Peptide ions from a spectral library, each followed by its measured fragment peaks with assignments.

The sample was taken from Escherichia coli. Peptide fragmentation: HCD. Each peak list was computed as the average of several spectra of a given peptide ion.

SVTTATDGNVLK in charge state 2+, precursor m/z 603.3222
84.04	9	?
84.08	12	imm. K-NH3
86.10	22	imm. L/I
87.06	5	imm. N
101.07	11	?
102.06	4	?
104.05	5	?
110.07	16	?
114.09	5	?
124.46	25	?
124.47	36	?
124.48	39	?
124.49	21	?
124.50	31	?
124.51	6	?
124.52	23	?
124.56	6	?
129.10	21	y(1)-H2O
130.09	15	y(1)-NH3
136.08	11	?
147.11	19	y(1)
157.10	4	?
159.11	100	a(2)
175.11	13	TT-CO internal
175.12	15	?
185.09	18	TT-H2O internal
187.11	36	b(2)
198.06	9	?
203.10	9	TT internal
260.20	7	y(2)
270.14	5	b(3)-H2O
288.15	6	b(3)
301.78	31	?
371.19	4	b(4)-H2O
530.33	11	y(5)
645.36	5	y(6)
746.40	20	y(7)
817.44	22	y(8)
918.49	10	y(9)
1019.54	15	y(10)
Estimated probability: 99%